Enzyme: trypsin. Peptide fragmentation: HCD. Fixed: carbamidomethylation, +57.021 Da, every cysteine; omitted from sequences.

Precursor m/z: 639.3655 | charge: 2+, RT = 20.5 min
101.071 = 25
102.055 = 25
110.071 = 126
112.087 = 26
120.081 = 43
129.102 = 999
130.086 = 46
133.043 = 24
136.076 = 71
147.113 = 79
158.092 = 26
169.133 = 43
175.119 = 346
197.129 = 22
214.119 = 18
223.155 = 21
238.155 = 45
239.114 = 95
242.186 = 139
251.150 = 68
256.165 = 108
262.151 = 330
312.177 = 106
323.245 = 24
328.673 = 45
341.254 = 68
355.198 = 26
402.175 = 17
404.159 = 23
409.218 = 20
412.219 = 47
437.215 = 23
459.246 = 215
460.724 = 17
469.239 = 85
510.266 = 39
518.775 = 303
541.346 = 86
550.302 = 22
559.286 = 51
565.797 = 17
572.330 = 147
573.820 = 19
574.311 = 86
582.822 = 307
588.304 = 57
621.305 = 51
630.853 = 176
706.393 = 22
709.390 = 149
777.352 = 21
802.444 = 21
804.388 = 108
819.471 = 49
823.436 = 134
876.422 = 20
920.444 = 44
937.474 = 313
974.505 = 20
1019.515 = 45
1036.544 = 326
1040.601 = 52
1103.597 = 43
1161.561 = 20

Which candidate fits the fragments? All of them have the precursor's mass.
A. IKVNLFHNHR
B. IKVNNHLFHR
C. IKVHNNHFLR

Choice B, IKVNNHLFHR. For the b and y ions, the match counts are 12 for A, 17 for B and 11 for C.

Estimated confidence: 99%
Fragment assignments:
110.071,Imm-H
112.087,Imm-R-NH3
120.081,Imm-F
158.092,y1-NH3
175.119,y1
214.119,VN internal
223.155,HL-CO internal
242.186,b2
251.150,HL internal
312.177,y2
323.245,b3-H2O
341.254,b3
355.198,y5++
412.219,y6++
459.246,y3
460.724,y7-NH3++
469.239,y7++
510.266,y8-NH3++
518.775,y8++
572.330,y4
574.311,y9-NH3++
582.822,y9++
630.853,prec-NH3++
706.393,b6
709.390,y5
823.436,y6
920.444,y7-NH3
937.474,y7
1019.515,y8-NH3
1036.544,y8
1103.597,b9